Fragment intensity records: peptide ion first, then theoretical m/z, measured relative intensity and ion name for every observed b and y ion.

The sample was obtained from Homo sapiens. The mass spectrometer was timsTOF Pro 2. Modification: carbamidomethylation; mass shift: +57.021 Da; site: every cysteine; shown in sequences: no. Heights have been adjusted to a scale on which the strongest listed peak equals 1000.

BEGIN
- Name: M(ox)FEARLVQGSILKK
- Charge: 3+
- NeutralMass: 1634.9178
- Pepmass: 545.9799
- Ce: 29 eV
 mass/charge    rel. int.   annotation
     275.208          346           y2
     295.111          142           b2
     382.692          436         b6++
     387.248          178         y7++
     388.292          339           y3
     424.154          129           b3
     432.226          134         b7++
     496.255          234         b8++
     501.376           89           y4
     524.766          128         b9++
     568.282          171        b10++
     571.374          120        y10++
     588.408          128           y5
     606.893          425        y11++
     624.824          307        b11++
     645.429          184           y6
     651.292          124           b5
     671.414         1000        y12++
     744.948           90        y13++
     745.413          189        b13++
     764.376          144           b6
     773.488          297           y7
     863.444          152           b7
     872.556           76           y8
     985.640          126           y9
     991.503           97           b8
    1135.556          121          b10
    1248.641           60          b11
    1361.725          161          b12
END

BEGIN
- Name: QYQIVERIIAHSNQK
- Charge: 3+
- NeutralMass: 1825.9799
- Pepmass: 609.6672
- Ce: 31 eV
 mass/charge    rel. int.   annotation
     292.129          451           b2
     389.214          122           y3
     399.217          474         y7++
     420.188          648           b3
     459.246          517         b7++
     476.246          150           y4
     533.272          216           b4
     572.330          676         b9++
     598.331          826        y10++
     613.305          329           y5
     632.340          427           b5
     647.865         1000        y11++
     676.378          507        b11++
     684.342          394           y6
     704.407          686        y12++
     719.894          352        b12++
     768.436          479        y13++
     776.915          427        b13++
     797.426          263           y7
     840.944          385        b14++
     849.968          362        y14++
    1214.689          146          b10
END

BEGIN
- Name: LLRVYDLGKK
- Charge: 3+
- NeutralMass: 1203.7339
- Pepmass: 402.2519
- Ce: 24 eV
 mass/charge    rel. int.   annotation
     275.208          315           y2
     323.208          460         b5++
     332.229          585           y3
     380.721          428         b6++
     383.277          254           b3
     445.313          322           y4
     482.345          299           b4
     489.790          383         y8++
     546.332         1000         y9++
     560.340          315           y5
     645.408          248           b5
     723.404          334           y6
     760.435          421           b6
     822.472          238           y7
     930.541          138           b8
END

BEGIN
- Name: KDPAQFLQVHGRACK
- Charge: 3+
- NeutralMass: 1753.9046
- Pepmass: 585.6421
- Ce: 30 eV
 mass/charge    rel. int.   annotation
     344.177          719         b6++
     364.685          383         y6++
     534.790         1000         y9++
     591.303          224           y5
     672.354          383        y11++
     687.346          184           b6
     689.373          112        b12++
     707.872          500        y12++
     728.362          383           y6
     756.399          561        y13++
     813.912          582        y14++
     827.430          367           y7
     928.489          128           b8
     955.489          373           y8
    1068.573          413           y9
END

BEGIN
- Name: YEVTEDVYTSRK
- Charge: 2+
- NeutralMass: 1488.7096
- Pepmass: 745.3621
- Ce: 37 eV
 mass/charge    rel. int.   annotation
     293.113         1000           b2
     390.246          385           y3
     392.182          675           b3
     491.294          524           y4
     493.229          819           b4
     622.272          753           b5
     654.357          681           y5
     737.299          325           b6
     753.425          687           y6
     868.452          452           y7
     997.495          126           y8
    1098.543          663           y9
    1100.478          181           b9
    1197.611          554          y10
    1326.654          398          y11
    1343.611          193          b11
END

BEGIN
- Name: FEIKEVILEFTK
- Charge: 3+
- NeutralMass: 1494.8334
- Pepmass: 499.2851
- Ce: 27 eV
 mass/charge    rel. int.   annotation
     248.160          425           y2
     277.118          649           b2
     319.181          862         y5++
     390.202          626           b3
     395.229          535           y3
     518.297          362           b4
     524.271          724           y4
     553.826          937         y9++
     610.368          712        y10++
     637.356         1000           y5
     647.340          437           b5
     674.890          782        y11++
     746.408          615           b6
     750.440          523           y6
     849.508          431           y7
     859.492          454           b7
     972.576          414           b8
     978.551          345           y8
END

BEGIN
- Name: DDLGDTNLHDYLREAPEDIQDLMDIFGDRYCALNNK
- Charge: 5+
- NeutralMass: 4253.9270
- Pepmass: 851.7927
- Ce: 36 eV
 mass/charge    rel. int.   annotation
     344.145          619           b3
     401.167          482           b4
     488.283          542           y4
     516.194          607           b5
     577.275          494         y9++
     605.785          423        y10++
     617.241          440           b6
     679.320          857        y11++
     735.862          554        y12++
     793.375          476        y13++
     858.895          815        y14++
     864.895          667        b15++
     882.414          381           y7
     915.437          833        y15++
     972.951          726        y16++
     977.943           65        b17++
     981.427          393           b9
    1035.456          702        b18++
    1036.980         1000        y17++
    1091.998          625        b19++
    1093.522          560        y18++
    1096.454          196          b10
    1156.027          595        b20++
    1210.563          565          y10
    1213.541          673        b21++
    1215.557          583        y20++
    1270.083          286        b22++
    1393.116          268        b24++
END

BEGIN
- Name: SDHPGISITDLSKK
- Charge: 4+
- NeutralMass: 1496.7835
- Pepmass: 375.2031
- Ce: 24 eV
 mass/charge    rel. int.   annotation
     340.125          639           b3
     362.240          413           y3
     446.261         1000         y8++
     475.324          394           y4
     494.199          658           b5
     512.241          529        b10++
     590.351          490           y5
     607.283          374           b6
     691.398          729           y6
     694.315          348           b7
END

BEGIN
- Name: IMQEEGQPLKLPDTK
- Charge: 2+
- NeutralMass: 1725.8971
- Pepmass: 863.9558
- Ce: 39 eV
 mass/charge    rel. int.   annotation
     573.324         1000           y5
     631.276          541           b5
     701.419          612           y6
     816.356          706           b7
    1267.672          294          b11
    1354.721          600          y12
    1479.751          106          b13
END

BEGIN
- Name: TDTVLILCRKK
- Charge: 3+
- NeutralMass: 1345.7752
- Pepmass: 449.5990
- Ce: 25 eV
 mass/charge    rel. int.   annotation
     217.082           65           b2
     318.130          170           b3
     352.715          163         y5++
     409.257          273         y6++
     417.198          115           b4
     431.309          140           y3
     465.799          869         y7++
     515.334          392         y8++
     565.858         1000         y9++
     591.340          338           y4
     600.842          160        b10++
     623.371          185        y10++
     643.366          253           b6
     704.424          115           y5
     817.508          427           y6
     930.592          333           y7
    1029.660          123           y8
END

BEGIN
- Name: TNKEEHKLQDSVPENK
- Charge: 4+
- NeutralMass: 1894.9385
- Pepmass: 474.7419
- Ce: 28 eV
 mass/charge    rel. int.   annotation
     390.198          910           y3
     473.235         1000           b4
     487.251          861           y4
     602.278          680           b5
     655.820          172        b11++
     739.337          688           b6
    1029.521          336           y9
END

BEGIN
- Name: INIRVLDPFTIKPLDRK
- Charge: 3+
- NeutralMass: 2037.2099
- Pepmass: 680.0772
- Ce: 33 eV
 mass/charge    rel. int.   annotation
     303.214          159           y2
     314.692          113         y5++
     378.740           93         y6++
     412.753          110         b7++
     418.241           90           y3
     435.282          112         y7++
     461.279          164         b8++
     485.806          152         y8++
     497.319           75           b4
     531.325           92           y4
     534.814          173         b9++
     559.340           79         y9++
     585.338          228        b10++
     596.388           40           b5
     607.866         1000        y10++
     628.378          828           y5
     665.380          103        y11++
     705.927           66        b12++
     709.472          142           b6
     721.922           76        y12++
     754.453           76        b13++
     756.473          350           y6
     771.456           68        y13++
     824.499          733           b7
     849.507           88        y14++
     868.509           63        b15++
     869.557          122           y7
     921.552           84           b8
     946.559           47        b16++
     963.070           33        y16++
     970.604          114           y8
    1068.620          189           b9
    1117.673           31           y9
    1169.668          101          b10
    1214.726           53          y10
    1282.752          130          b11
    1410.847           16          b12
END

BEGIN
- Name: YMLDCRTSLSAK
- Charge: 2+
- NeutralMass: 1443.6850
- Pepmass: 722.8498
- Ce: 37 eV
 mass/charge    rel. int.   annotation
     295.111          748           b2
     305.182          786           y3
     408.195          550           b3
     505.298          542           y5
     606.346          611           y6
     839.354          427           b6
     922.477          481           y8
     940.402          450           b7
    1027.434         1000           b8
    1037.504          435           y9
    1140.518          618           b9
    1150.589          405          y10
    1227.550          763          b10
    1298.587          504          b11
END

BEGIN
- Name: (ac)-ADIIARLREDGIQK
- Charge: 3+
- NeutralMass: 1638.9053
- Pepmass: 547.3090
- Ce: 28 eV
 mass/charge    rel. int.   annotation
     229.082           69           b2
     275.171           92           y2
     342.166           47           b3
     398.240           28         b7++
     423.227           49         y7++
     445.277          208           y4
     455.250           57           b4
     476.290           38         b8++
     479.769           52         y8++
     526.287           37           b5
     540.812           65         b9++
     557.820           10         y9++
     560.304           29           y5
     593.339           77        y10++
     598.325          396        b10++
     626.836          634        b11++
     649.881          173        y11++
     682.388          101           b6
     683.378          895        b12++
     689.346           40           y6
     706.423          173        y12++
     747.407         1000        b13++
     763.936          264        y13++
     795.472           15           b7
     958.532           18           y8
    1252.664           32          b11
END